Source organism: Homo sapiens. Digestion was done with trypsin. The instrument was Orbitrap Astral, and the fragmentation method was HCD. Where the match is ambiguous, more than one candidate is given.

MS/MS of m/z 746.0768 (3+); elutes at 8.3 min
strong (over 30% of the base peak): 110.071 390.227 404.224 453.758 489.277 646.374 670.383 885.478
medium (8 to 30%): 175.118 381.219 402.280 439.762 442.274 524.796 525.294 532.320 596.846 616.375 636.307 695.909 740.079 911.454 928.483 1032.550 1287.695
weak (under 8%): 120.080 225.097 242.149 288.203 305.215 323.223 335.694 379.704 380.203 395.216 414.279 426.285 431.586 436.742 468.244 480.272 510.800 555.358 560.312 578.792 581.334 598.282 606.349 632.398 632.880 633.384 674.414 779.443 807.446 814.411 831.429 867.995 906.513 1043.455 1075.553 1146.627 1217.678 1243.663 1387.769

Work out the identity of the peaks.
404.224 (b4++), 489.277 (b6++), 110.071 (imm. H), 453.758 (b5++), 670.383 (b3), 525.294 (b7++ iso1), 524.796 (b7++), 175.118 (y1), 911.454 (y8-NH3), 442.274 (b1), 928.483 (y8), 740.079 (prec-H2O+++), 1075.553 (y9), 555.358 (b2), 120.080 (imm. F), 288.203 (y2), 831.429 (y7), 480.272 (b6-H2O++), 335.694 (b3++), 414.279 (a1), 779.443 (a4), 242.149 (internal VAA), 1387.769 (b10-H2O), 814.411 (y7-NH3), 807.446 (b4), 395.216 (b4-H2O++), 560.312 (y4), 305.215 (intact tag), 581.334 (b8++), 906.513 (b5)

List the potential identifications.
[TMTpro]-HLDHVAALFPGDVDR[Deamidated]LR - 90%

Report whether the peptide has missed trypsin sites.
None.